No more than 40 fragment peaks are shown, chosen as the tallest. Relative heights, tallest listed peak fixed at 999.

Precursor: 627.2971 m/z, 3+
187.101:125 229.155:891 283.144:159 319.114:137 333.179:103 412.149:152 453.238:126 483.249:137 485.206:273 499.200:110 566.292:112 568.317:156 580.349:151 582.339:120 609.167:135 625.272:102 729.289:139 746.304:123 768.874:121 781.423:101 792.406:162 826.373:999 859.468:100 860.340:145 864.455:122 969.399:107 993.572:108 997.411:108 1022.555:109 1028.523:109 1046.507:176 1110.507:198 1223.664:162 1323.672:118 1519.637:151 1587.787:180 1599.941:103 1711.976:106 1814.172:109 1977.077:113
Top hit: M[Oxidation]TEDHVMHLLQNADPL
Estimated confidence: moderate, 80%
Lower-ranked matches: MTEDHVM[Oxidation]HLLQNADPL (very low, 5%)
Too few site-determining ions to place the modification firmly.
Source protein: HLA class II histocompatibility antigen gamma chain (CD74, P04233)
Position in protein: 137-152
Taxon: Homo sapiens
Ion assignments under the best match: 229.155 -> y2, 499.200 -> b8^2, 729.289 -> b6, 768.874 -> b13^2, 826.373 -> b14^2, 860.340 -> b7, 969.399 -> a8, 997.411 -> b8, 1110.507 -> b9, 1519.637 -> b13-NH3

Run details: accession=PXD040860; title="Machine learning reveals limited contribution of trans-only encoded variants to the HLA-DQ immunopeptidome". The biological material was derived from Homo sapiens. Recorded for this sample: run type: fraction series; strain: IHW09075; material: HLA-homozygous B lymphoblastoid cells; medium: RPMI with 15% fetal bovine serum and sodium pyruvate; extract: HLA-DQ-bound peptides (SPVL3 antibody affinity eluate); fraction: RP-HPLC fraction 23. The spectra come from peptides that were not subjected to protease digestion. The mass spectrometer was TripleTOF 5600.